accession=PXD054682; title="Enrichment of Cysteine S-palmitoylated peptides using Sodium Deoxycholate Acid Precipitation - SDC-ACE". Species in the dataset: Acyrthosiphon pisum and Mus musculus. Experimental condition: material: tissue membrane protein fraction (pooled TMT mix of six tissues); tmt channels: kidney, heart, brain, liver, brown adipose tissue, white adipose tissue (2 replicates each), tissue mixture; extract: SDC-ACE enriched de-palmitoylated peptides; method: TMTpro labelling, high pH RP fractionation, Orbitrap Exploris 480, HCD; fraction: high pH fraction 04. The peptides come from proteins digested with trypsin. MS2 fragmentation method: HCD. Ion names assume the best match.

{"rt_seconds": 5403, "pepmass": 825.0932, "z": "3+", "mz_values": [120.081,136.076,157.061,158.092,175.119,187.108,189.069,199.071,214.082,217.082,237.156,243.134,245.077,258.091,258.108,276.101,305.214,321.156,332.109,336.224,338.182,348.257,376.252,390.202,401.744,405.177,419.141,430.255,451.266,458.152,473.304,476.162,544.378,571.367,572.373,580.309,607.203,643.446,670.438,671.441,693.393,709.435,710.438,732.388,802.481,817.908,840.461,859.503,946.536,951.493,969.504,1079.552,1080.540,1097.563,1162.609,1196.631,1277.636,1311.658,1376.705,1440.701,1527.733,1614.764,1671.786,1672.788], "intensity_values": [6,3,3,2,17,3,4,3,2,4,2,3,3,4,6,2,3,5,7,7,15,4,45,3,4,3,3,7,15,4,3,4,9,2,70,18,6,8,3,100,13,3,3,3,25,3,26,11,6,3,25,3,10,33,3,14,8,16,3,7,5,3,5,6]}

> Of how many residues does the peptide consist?
The peptide is 19 residues long.

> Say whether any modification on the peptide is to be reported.
Yes, namely a TMTpro tag on the N-terminus.

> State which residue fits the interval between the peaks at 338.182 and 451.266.
Observed difference: 113.084. Matching residue: leucine or isoleucine (L/I). Residue mass: 113.084.

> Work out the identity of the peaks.
120.081: Imm-F
136.076: Imm-Y
158.092: y1-NH3
175.119: y1
189.069: internal MG
199.071: internal SE-H2O
217.082: internal SE
243.134: internal LE
245.077: internal ED
258.091: internal MGS-H2O
258.108: internal QE
276.101: internal MGS
305.214: tag ion
321.156: y2-NH3
332.109: internal SED
338.182: y2
348.257: a1
376.252: b1
390.202: internal EFL
405.177: internal QEF
419.141: internal SSED
451.266: y3
473.304: b2
544.378: a3
572.373: b3
580.309: y4
643.446: a4
671.441: b4
693.393: y5
802.481: b5
840.461: y6
859.503: b6
946.536: b7
951.493: y7-H2O
969.504: y7
1079.552: y8-H2O
1080.540: y8-NH3
1097.563: y8
1162.609: b9
1196.631: y9
1277.636: b10
1311.658: y10
1376.705: b11
1440.701: y11
1527.733: y12
1614.764: y13
1671.786: y14
1672.788: y14 M+1

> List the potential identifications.
(+304.21)-APVVMGSSEDVQEFLEIYR (99%)

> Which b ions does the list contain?
b1, b2, b3, b4, b5, b6, b7, b9, b10 and b11.

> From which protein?
Fructose-1,6-bisphosphatase 1 (Fbp1, Q9QXD6, Mus musculus), residues 315 to 333.

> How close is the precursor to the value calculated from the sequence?
The m/z should be 825.0916 in theory, so the error is +1.9 ppm.